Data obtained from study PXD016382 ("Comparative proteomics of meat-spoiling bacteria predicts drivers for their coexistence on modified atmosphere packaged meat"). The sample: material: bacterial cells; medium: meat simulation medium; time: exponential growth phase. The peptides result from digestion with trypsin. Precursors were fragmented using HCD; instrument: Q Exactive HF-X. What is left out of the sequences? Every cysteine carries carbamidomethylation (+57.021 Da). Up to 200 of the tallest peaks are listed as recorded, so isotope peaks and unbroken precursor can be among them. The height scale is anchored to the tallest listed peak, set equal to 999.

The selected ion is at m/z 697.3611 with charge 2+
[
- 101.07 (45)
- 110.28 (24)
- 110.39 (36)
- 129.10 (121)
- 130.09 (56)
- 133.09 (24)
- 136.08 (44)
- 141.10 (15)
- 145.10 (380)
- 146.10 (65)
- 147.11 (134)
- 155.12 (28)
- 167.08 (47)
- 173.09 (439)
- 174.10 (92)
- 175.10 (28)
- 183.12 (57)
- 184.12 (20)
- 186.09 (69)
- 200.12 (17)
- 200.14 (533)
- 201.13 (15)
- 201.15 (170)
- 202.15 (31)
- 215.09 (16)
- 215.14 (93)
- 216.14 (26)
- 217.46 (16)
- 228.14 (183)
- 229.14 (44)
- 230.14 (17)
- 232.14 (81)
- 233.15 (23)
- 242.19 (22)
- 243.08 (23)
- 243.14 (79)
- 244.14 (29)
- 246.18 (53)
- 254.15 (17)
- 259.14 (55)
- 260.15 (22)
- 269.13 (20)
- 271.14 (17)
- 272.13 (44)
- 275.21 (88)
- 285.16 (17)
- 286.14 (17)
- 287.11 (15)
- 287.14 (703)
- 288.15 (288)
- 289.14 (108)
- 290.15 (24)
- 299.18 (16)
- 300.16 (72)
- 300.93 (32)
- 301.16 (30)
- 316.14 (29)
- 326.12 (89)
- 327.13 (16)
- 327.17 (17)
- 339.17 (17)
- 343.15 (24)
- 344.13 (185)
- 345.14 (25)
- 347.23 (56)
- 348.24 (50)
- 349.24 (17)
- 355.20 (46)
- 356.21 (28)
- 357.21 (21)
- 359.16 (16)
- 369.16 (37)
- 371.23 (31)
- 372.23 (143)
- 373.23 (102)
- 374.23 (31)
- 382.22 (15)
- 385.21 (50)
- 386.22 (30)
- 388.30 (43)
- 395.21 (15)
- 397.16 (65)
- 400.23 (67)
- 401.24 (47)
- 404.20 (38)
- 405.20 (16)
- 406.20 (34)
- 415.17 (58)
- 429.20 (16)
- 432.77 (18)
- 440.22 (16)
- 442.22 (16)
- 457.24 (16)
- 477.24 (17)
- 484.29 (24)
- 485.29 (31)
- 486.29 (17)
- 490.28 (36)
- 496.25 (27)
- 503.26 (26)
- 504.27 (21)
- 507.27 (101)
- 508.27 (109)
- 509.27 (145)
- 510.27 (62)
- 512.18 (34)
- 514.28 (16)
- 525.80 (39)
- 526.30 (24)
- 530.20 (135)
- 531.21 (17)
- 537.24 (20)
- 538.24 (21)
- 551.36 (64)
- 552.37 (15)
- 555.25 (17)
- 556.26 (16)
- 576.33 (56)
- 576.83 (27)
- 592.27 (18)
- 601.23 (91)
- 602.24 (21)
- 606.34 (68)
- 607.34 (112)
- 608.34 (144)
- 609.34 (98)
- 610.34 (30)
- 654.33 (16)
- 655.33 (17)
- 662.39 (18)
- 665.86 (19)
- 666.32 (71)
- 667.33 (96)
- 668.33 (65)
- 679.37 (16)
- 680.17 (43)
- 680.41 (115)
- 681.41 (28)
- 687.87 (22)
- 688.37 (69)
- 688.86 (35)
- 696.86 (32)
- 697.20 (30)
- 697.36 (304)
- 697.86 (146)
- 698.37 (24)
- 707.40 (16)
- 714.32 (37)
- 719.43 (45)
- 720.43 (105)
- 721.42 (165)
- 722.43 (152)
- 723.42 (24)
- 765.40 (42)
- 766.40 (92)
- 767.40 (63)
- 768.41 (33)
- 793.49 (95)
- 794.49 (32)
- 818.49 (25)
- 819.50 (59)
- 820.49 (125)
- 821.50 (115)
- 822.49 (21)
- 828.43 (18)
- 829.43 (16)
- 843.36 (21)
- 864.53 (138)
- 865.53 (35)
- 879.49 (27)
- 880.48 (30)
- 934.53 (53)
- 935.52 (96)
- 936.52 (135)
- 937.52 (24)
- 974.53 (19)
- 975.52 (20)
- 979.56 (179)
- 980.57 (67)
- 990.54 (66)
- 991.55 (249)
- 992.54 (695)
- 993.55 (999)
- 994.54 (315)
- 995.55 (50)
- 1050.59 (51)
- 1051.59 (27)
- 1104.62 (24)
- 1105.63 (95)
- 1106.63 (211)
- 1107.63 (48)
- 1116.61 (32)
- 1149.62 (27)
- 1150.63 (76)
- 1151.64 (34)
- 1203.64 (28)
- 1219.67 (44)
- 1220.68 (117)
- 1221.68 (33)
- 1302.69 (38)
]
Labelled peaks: y1 = 147.11, y2 = 275.21, y3 = 388.30, y4 = 551.36, y5 = 680.41, y6 = 793.49, y7 = 864.53, y7²⁺ = 432.77, y8 = 979.56, y8²⁺ = 490.28, y9 = 1050.59, y9²⁺ = 525.80, y10²⁺ = 576.33, b2 = 243.08, b3 = 344.13, b4 = 415.17, b5 = 530.20, b6 = 601.23, b7 = 714.32, b8 = 843.36, y1-H2O = 129.10, y1-NH3 = 130.09, y5-H2O = 662.39, b3-H2O = 326.12, b4-H2O = 397.16, b5-H2O = 512.18, a2 = 215.09, a3 = 316.14, p-H2O²⁺ = 688.37, p-NH3²⁺ = 688.86, p²⁺ = 697.36, immonium Q = 101.07, immonium Y = 136.08, b3-H2O iso1 = 327.13, y9²⁺ iso1 = 526.30, y4 iso1 = 552.37, y10²⁺ iso1 = 576.83, b6 iso1 = 602.24, y5 iso1 = 681.41, p²⁺ iso1 = 697.86, p²⁺ iso2 = 698.37, y6 iso1 = 794.49, y7 iso1 = 865.53, y8 iso1 = 980.57, y9 iso1 = 1051.59
Interpretation: [Gln->pyro-Glu]-QMTADAIEYLKK (0.90)
Modified residues: cyclisation to pyroglutamate on the N-terminus; Formula: C62H100N14O20S; Mass error: +8.4 ppm; Intensity explained: 21%; Backbone bonds with an ion: 10 of 11; Protein's organism: Carnobacterium divergens
Looks chimeric with: LEGVNLVYVGDGR, charge 2, m/z 695.88; its peaks: y2 = 232.14, b2 = 243.14, b3 = 300.16, y4 = 404.20, y5 = 503.26, y7 = 765.40